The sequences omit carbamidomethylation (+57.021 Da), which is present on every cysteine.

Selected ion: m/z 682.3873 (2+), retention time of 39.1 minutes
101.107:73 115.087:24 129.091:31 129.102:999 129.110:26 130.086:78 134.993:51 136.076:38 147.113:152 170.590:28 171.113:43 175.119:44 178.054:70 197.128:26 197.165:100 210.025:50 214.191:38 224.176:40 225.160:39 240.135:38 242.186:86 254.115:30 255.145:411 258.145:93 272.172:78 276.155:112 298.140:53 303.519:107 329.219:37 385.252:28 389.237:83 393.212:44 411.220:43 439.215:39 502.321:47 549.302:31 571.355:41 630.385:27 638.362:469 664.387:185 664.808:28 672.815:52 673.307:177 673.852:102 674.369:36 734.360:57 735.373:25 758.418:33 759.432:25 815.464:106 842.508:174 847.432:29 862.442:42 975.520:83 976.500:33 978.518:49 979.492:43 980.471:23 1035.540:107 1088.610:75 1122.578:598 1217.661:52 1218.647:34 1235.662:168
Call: KISGYGQQLLEK
Assignment confidence: 99%
PTMs: none
Theoretical neutral mass: 1362.7507 Da
Matched intensity: 53%
Bond coverage: 10 of 11
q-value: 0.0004
Precursor neutral mass: 1362.760 Da
Residues the ladder does not order: G6-Q7
Fragment annotation:
101.107 73 a1
115.087 24 unknown
129.091 31 unknown
129.102 999 y1-H2O
129.110 26 unknown
130.086 78 y1-NH3
134.993 51 unknown
136.076 38 immonium Y
147.113 152 y1
170.590 28 unknown
171.113 43 unknown
175.119 44 unknown
178.054 70 unknown
197.128 26 unknown
197.165 100 unknown
210.025 50 unknown
214.191 38 a2
224.176 40 b2-H2O
225.160 39 b2-NH3
240.135 38 unknown
242.186 86 b2
254.115 30 unknown
255.145 411 unknown
258.145 93 y2-H2O
272.172 78 unknown
276.155 112 y2
298.140 53 unknown
303.519 107 unknown
329.219 37 b3
385.252 28 unknown
389.237 83 y3
393.212 44 unknown
411.220 43 unknown
439.215 39 unknown
502.321 47 y4
549.302 31 b5
571.355 41 unknown
630.385 27 y5
638.362 469 unknown
664.387 185 unknown
664.808 28 unknown
672.815 52 unknown
673.307 177 unknown
673.852 102 unknown
674.369 36 unknown
734.360 57 unknown
735.373 25 unknown
758.418 33 unknown
759.432 25 unknown
815.464 106 y7
842.508 174 unknown
847.432 29 unknown
862.442 42 b8
975.520 83 b9
976.500 33 unknown
978.518 49 y8
979.492 43 unknown
980.471 23 unknown
1035.540 107 y9
1088.610 75 b10
1122.578 598 y10
1217.661 52 b11
1218.647 34 y11-NH3
1235.662 168 y11

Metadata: Organism of origin: Cohnella sp. Experimental condition: strain: 56 VKM B-36720; genome: JAZDQE000000000; material: culture supernatant (secretome); extract: in-gel tryptic digest. The digesting enzyme was trypsin. MS2 spectra: HCD, acquired on Q Exactive HF.